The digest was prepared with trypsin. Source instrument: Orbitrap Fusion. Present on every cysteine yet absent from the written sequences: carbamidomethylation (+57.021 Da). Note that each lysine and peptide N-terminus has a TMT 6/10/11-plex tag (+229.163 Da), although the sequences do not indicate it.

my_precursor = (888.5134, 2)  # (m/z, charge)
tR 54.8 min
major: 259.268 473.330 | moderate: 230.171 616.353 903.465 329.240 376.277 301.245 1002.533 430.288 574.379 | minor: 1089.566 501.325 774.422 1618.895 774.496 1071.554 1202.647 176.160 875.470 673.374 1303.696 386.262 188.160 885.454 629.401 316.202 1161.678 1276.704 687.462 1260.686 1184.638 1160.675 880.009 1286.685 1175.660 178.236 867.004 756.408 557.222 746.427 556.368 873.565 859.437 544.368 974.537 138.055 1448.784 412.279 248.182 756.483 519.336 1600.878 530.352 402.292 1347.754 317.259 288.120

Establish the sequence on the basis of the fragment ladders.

The uncharged mass of the precursor at m/z 888.5134 (2+) is 1775.012 Da.

y ladder, read from the C-terminal end, beginning with water plus a proton (19.018):
y1 376.277: +357.259 = K(+229.16)
y2 473.330: +97.053 = P
y3 574.379: +101.049 = T
y4 687.462: +113.083 = L/I
y5 774.496: +87.034 = S
y6 873.565: +99.069 = V
y ion 1160.675: +287.110 = perhaps T + W (order unknown)
Taking the last y ion from MH+ leaves 615.34 = an unassigned stretch

The b series is read from the N-terminus and starts from a proton (1.007):
b1 329.240: +328.233 = V with the terminal +229.16
b2 430.288: +101.048 = T
b3 501.325: +71.037 = A
b4 616.353: +115.028 = D
b5 673.374: +57.021 = G
b6 774.422: +101.048 = T
b7 903.465: +129.043 = E
b8 1002.533: +99.068 = V
b9 1089.566: +87.033 = S
b10 1202.647: +113.081 = L/I
b11 1303.696: +101.049 = T
From: last b ion; to: whole peptide (MH+ - H2O); difference: 454.31 = perhaps K(+229.16) + P (order unknown)

The peptide comes out as VTADGTEVSLTPK, calculated mass 1775.008 Da. These steps cannot tell L from I.

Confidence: 0.99
What each peak is: 230.171 -> tag ion, 288.120 -> internal-TAD, 301.245 -> a1, 329.240 -> b1, 376.277 -> y1, 402.292 -> a2, 412.279 -> b2-H2O, 430.288 -> b2, 473.330 -> y2, 501.325 -> b3, 556.368 -> y3-H2O, 574.379 -> y3, 616.353 -> b4, 673.374 -> b5, 687.462 -> y4, 746.427 -> a6, 756.408 -> b6-H2O, 756.483 -> y5-H2O, 774.422 -> b6, 774.496 -> y5, 873.565 -> y6, 875.470 -> a7, 880.009 -> precursor-NH3(2+), 885.454 -> b7-H2O, 903.465 -> b7, 974.537 -> a8, 1002.533 -> b8, 1071.554 -> b9-H2O, 1089.566 -> b9, 1160.675 -> y9, 1161.678 -> y9 13C, 1184.638 -> b10-H2O, 1202.647 -> b10, 1303.696 -> b11